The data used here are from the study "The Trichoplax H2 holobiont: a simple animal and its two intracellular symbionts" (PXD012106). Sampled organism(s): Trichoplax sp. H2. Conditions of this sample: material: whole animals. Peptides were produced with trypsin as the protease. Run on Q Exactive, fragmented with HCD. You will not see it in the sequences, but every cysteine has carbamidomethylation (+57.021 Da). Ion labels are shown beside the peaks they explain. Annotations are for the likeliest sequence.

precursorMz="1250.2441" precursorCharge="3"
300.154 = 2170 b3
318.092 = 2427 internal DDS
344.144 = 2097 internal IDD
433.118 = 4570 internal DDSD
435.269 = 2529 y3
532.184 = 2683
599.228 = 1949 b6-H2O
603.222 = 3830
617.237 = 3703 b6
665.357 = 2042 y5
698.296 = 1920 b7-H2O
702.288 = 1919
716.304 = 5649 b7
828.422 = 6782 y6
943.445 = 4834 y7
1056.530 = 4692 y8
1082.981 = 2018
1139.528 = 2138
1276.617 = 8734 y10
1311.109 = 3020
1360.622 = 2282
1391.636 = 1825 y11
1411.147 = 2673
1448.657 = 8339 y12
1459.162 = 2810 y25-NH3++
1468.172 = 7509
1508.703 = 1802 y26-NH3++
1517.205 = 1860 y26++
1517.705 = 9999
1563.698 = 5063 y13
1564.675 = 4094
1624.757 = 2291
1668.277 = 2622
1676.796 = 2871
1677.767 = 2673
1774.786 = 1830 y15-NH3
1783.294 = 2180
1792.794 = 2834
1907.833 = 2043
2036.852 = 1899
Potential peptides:
1) AIDDSDVVNTVDEVLKEDDLDGDGYLDYTEFLR (90%)
Calculated mass: 3747.7163 Da | Precursor neutral mass: 3747.710 Da